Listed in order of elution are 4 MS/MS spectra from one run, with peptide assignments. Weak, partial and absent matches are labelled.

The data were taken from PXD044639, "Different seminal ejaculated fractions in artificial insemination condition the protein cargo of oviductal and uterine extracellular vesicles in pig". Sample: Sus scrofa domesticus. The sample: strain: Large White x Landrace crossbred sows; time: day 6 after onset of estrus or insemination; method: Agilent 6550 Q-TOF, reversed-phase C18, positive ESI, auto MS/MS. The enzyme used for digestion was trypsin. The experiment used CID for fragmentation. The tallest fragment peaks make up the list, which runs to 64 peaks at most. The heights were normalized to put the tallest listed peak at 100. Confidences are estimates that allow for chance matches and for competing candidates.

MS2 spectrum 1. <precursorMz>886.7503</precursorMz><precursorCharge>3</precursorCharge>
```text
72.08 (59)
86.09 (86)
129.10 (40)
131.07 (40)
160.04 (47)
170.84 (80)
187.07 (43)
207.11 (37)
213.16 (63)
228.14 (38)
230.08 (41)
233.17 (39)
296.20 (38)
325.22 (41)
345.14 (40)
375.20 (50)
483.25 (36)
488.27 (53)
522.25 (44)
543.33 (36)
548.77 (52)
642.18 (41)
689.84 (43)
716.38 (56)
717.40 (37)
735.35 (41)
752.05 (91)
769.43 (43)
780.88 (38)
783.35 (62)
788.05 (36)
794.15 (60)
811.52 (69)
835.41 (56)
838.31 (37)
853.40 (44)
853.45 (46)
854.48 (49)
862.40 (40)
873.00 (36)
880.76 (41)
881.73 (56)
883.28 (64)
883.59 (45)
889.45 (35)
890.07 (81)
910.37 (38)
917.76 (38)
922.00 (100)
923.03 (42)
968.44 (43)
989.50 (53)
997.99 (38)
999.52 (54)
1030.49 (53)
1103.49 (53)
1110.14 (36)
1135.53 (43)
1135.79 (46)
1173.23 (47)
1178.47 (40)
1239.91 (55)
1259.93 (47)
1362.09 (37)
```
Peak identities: 375.20 y3 +EAR, 716.38 y6 +DLI, 989.50 y8 +C(+57.02)I, 780.88 y13++, 862.40 y14++ +Y, 853.40 y14-H2O++, 880.76 p-H2O+++, 72.08 imm. V, 86.09 imm. L/I
ID: EGLGVNEVHYVDNQDC(+57.02)IDLIEAR - 60%

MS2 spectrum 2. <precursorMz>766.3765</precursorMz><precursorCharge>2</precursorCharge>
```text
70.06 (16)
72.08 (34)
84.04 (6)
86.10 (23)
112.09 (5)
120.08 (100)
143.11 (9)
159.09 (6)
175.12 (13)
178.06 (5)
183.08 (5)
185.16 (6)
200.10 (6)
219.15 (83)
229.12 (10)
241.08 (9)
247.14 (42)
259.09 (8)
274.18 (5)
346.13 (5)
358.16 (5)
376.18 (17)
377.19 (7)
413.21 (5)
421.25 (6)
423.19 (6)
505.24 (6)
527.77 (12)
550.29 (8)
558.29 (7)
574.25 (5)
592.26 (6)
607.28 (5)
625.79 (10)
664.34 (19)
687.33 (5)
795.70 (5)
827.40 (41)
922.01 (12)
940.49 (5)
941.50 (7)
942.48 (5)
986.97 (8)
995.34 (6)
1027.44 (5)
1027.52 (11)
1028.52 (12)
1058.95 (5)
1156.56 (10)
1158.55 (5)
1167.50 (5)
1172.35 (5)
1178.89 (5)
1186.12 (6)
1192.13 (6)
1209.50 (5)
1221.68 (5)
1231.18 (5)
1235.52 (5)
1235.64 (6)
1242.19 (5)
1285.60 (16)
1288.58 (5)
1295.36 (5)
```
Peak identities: 175.12 y1 +R, 1156.56 b11, 70.06 imm. P, 112.09 imm. R-NH3
ID: DSAPEKSRTSPSGGR - 25%

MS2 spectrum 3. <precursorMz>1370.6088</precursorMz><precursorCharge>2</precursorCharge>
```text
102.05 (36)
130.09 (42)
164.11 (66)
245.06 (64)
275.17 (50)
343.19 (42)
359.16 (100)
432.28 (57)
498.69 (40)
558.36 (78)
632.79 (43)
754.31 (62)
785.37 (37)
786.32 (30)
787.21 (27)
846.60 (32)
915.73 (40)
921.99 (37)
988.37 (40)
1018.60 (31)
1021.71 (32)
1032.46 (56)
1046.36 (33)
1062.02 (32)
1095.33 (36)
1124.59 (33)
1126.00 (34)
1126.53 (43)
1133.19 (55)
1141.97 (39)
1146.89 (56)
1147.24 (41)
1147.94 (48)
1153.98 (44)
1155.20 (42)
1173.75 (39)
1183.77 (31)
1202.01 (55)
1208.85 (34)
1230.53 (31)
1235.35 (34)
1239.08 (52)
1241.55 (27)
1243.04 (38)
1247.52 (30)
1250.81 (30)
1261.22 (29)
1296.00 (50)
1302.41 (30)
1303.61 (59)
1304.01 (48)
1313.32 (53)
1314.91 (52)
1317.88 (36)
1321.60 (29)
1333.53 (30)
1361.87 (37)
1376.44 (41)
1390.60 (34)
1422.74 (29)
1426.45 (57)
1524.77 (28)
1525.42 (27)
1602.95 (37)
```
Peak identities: 275.17 y2 +QK, 558.36 y5 +GLI, 988.37 b8, 130.09 y1-NH3
ID: LEEEDEDQEDGESGC(+57.02)TFLVGLIQK - 60%

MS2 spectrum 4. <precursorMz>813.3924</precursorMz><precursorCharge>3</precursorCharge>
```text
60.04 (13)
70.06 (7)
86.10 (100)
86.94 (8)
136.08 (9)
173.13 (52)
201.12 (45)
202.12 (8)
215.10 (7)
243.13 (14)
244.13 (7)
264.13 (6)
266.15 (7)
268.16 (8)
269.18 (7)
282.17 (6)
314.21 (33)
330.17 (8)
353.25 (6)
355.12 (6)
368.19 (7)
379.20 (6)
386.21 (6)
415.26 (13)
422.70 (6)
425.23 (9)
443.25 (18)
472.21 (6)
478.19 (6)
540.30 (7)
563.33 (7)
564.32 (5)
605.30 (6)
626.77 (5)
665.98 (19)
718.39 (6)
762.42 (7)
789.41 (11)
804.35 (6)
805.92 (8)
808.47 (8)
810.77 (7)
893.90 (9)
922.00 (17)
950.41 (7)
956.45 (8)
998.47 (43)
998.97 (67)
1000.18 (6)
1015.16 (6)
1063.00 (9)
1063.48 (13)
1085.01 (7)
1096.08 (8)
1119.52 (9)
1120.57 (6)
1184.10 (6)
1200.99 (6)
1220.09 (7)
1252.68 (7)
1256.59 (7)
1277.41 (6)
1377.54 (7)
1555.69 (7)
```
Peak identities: 605.30 y5, 718.39 y6 +I, 998.47 y17++, 1063.00 y18++ +E, 1119.52 y19++ +L, 201.12 b2 +SL, 314.21 b3 +L, 443.25 b4 +E, 540.30 b5 +P, 425.23 b4-H2O, 60.04 a1, 173.13 a2, 243.13 int(LE), 268.16 int(PLG), 70.06 imm. P, 86.10 imm. L/I, 136.08 imm. Y, 998.97 y17++ isotope
ID: SLLEPLGLC(+57.02)C(+57.02)TFVDDISAYHK - 90%
Formula: C108H168N26O34S2
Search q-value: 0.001